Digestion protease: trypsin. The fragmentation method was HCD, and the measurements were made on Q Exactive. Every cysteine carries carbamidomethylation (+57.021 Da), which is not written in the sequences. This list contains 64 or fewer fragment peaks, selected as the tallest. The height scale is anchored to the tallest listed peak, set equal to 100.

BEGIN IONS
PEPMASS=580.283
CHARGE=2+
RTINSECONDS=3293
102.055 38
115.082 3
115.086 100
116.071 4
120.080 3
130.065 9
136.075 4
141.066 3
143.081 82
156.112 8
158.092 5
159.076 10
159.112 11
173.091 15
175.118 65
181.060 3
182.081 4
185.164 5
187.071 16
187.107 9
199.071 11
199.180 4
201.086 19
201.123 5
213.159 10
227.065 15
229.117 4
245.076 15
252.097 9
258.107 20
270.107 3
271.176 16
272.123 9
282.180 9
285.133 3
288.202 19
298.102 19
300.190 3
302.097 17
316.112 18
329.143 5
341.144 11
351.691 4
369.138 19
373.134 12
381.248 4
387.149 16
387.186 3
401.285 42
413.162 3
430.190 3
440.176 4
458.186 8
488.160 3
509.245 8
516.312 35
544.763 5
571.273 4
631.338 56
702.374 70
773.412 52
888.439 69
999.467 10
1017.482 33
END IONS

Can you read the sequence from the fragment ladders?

With m/z 580.283 and charge 2+, the precursor has a neutral mass of 1158.551 Da.

We read the y series from the C-terminus, starting from water plus a proton (19.018):
y1 175.118: +156.100 = R
y2 288.202: +113.084 = L/I
y3 401.285: +113.083 = L/I
y4 516.312: +115.027 = D
y5 631.338: +115.026 = D
y6 702.374: +71.036 = A
y7 773.412: +71.038 = A
y8 888.439: +115.027 = D
y9 1017.482: +129.043 = E
Going from the last y ion to the whole peptide (MH+): 142.08 = a gap consistent with A + A

The b ions, taken from the N-terminus, build up from a proton (1.007):
b2 143.081: +142.074 = a gap consistent with A + A
b3 272.123: +129.042 = E
b4 387.149: +115.026 = D
b5 458.186: +71.037 = A

These steps get as far as [142.074 Da]EDAADDLLR, leaving the gaps open. Mass does not tell L from I, so L stands for either.

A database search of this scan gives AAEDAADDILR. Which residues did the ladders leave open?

142.074 Da is AA, whose residues add up to 142.074.
Its calculated mass is 1158.552 Da, and the precursor gives 1158.551.

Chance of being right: 0.99
Identified fragments: immonium E = 102.055, a2 = 115.086, b2 = 143.081, y1-NH3 = 158.092, DA-CO internal = 159.076, AE-CO internal = 173.091, y1 = 175.118, DA internal = 187.071, AE internal = 201.086, DI-CO internal = 201.123, ED-H2O internal = 227.065, DI internal = 229.117, ED internal = 245.076, DAA internal = 258.107, y2-NH3 = 271.176, b3 = 272.123, y2 = 288.202, AED-H2O internal = 298.102, ADD internal = 302.097, AED internal = 316.112, y6²⁺ = 351.691, b4-H2O = 369.138, DAAD internal = 373.134, b4 = 387.149, y3 = 401.285, a5 = 430.190, b5-H2O = 440.176, b5 = 458.186, y9²⁺ = 509.245, y4 = 516.312, y10²⁺ = 544.763, prec-H2O²⁺ = 571.273, y5 = 631.338, y6 = 702.374, y7 = 773.412, y8 = 888.439, y9-H2O = 999.467, y9 = 1017.482